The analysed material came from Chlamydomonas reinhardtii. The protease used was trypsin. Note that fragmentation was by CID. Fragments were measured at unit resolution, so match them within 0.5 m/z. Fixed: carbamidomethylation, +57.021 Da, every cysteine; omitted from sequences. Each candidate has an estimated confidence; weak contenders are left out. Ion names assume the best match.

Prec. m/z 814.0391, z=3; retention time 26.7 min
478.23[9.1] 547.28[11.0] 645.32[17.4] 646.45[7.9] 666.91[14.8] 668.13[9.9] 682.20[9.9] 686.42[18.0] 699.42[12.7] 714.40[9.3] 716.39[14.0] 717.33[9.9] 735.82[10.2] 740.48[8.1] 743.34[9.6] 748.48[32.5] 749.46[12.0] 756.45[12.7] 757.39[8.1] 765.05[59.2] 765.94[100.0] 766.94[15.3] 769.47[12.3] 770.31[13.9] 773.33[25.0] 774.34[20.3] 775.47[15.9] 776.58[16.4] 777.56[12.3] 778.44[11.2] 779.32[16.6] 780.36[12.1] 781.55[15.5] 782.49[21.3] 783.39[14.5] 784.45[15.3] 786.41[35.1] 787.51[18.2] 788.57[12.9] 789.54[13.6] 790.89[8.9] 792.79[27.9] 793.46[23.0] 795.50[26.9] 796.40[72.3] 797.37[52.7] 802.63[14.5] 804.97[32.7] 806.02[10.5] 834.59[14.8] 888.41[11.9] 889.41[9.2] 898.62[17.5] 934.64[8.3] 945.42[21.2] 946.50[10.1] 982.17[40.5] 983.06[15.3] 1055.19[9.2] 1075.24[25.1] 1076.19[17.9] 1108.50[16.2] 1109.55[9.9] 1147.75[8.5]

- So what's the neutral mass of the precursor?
  The neutral mass is 2439.095 Da, from (m/z − 1.00728) × 3.

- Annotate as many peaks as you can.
  645.32: y6
716.39: y7 +A
773.33: y8 +G
888.41: y9 +D
945.42: y10 +G
1108.50: y11 +Y
982.17: y18 2+
478.23: b4
666.91: b11 2+
748.48: b12 2+ +Y
834.59: b14 2+ +GD
898.62: b16 2+ +GA
1055.19: b19 2+ +ANQ
1147.75: b21 2+ +GQ
646.45: y6 M+1
946.50: y10 M+1
1109.55: y11 M+1

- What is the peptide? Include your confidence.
  #1 YKGEPHVCITM[Oxidation]YGDGAANQGQK, 99%

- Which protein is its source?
  Pyruvate dehydrogenase E1 component subunit alpha (CHLRE_07g337650v5, A0A2K3DKC3), residues 185 to 206.

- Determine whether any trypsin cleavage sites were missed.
  No cut occurred after K2, so the count is 1.

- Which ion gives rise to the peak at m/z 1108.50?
  m/z 1108.50 is labelled y11, which refers to the last 11 residues (YGDGAANQGQK), charge 1+.